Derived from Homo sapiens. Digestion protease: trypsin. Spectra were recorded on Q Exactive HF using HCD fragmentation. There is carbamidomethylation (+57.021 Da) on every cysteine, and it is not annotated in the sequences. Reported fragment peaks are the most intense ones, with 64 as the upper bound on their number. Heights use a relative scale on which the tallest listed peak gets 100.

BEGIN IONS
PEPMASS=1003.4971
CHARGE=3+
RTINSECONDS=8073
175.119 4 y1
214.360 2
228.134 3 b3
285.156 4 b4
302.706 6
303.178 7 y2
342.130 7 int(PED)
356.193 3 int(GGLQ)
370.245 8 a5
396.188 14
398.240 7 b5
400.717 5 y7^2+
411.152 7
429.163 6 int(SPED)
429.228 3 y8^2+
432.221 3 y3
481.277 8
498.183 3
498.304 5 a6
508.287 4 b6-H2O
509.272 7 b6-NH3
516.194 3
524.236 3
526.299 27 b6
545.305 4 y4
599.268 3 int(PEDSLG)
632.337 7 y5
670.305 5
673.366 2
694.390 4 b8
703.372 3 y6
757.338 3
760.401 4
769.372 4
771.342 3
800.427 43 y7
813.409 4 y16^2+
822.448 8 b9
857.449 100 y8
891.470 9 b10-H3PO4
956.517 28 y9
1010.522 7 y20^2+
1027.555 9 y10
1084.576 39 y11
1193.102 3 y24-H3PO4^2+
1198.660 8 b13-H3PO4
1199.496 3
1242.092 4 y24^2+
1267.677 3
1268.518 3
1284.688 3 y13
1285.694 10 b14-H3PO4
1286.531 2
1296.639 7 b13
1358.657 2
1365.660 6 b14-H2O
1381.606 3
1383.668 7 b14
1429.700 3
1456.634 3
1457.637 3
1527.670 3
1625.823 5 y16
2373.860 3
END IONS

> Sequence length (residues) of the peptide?
30 residues long.

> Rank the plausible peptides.
GLGGLQPAQS[Phospho]PPLSPEDSLGAVGPASLEQR
Confidence in the match: confident